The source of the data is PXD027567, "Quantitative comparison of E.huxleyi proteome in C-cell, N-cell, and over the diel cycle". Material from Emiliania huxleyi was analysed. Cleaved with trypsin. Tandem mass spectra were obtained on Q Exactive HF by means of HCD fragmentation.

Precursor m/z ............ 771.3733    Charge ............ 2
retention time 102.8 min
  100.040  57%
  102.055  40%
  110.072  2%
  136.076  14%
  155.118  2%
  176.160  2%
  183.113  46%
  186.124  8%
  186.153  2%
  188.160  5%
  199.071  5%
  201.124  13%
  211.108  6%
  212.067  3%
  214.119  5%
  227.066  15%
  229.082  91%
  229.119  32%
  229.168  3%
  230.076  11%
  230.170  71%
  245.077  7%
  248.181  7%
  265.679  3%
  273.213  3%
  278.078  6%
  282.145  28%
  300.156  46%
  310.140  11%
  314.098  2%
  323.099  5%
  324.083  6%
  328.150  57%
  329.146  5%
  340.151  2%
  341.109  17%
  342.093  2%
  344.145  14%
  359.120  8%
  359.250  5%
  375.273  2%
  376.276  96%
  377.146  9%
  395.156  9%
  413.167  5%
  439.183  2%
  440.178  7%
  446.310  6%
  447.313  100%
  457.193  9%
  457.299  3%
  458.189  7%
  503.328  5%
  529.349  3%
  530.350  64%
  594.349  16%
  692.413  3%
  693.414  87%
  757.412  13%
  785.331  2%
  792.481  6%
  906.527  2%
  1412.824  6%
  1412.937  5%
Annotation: 376.276 = y1+, 447.313 = y2+, 594.349 = y3+, 757.412 = y4+, 100.040 = b1+, 229.082 = b2+, 328.150 = b3+, 457.193 = b4+, 785.331 = b7+, 359.250 = y1-NH3+, 530.350 = y3-CH4SO+, 693.414 = y4-CH4SO+, 792.481 = y5-CH4SO+, 906.527 = y6-CH4SO+, 310.140 = b3-H2O+, 439.183 = b4-H2O+, 300.156 = a3+, 186.124 = internal-NV-CO, 201.124 = internal-EV-CO, 211.108 = internal-EV-H2O, 214.119 = internal-NV, 227.066 = internal-ED-H2O, 229.119 = internal-EV, 230.076 = internal-DN, 245.077 = internal-ED, 329.146 = internal-DNV, 341.109 = internal-EDN-H2O, 344.145 = internal-VED, 359.120 = internal-EDN, 458.189 = internal-VEDN, 102.055 = E immonium, 136.076 = Y immonium, 230.170 = cleaved tag
Best match: [Acetyl]-GEVEDNVYM[Oxidation]AK[TMT6plex]
Confidence in the match: 99%
Modifications: acetylation on the N-terminus, oxidation on M9 and a TMT 6/10/11-plex tag on K11
Elemental formula: C63[13C]4H105N14[15N]O24S
Monoisotopic mass: 1540.7282 Da
Precursor error: +2.5 ppm
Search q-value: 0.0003
Stretches of unproven order: D5-V7